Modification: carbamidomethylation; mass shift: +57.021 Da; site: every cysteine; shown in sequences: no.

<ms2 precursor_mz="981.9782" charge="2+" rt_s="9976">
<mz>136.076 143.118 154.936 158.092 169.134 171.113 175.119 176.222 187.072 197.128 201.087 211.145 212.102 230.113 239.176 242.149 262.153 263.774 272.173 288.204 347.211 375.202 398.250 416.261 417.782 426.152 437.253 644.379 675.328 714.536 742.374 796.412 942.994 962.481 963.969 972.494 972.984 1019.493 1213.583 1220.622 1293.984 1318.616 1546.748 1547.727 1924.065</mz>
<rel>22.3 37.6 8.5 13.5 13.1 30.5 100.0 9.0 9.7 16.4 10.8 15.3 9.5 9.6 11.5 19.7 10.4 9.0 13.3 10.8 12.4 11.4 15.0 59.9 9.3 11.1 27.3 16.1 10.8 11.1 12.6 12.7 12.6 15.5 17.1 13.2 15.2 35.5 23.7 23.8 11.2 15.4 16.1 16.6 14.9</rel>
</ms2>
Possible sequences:
* GLFGIFDGHGGPNAADYVR	90%
Modified residues: none
Error: +1.8 ppm
Matched intensity: 44%
Bond coverage: 7 of 18
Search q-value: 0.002
Taxon: Chlamydomonas reinhardtii
Residues whose order the peaks leave open: G1-L2, F3-G4, I5-D7, G8-H9, G11-D16, Y17-V18
Peak identities:
136.076 → Y immonium
143.118 → a2
158.092 → y1-NH3
171.113 → b2
175.119 → y1
187.072 → AD internal
212.102 → PN internal
347.211 → a4
375.202 → b4
437.253 → y3
962.481 → y9
972.984 → prec-H2O++
1019.493 → y10
1213.583 → y12

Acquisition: Biological source: Chlamydomonas reinhardtii. Experimental condition: strain: M32; genotype: wild type; material: isolated cilia. The proteins had been digested by trypsin. The fragmentation method was HCD, and the measurements were made on Q Exactive HF.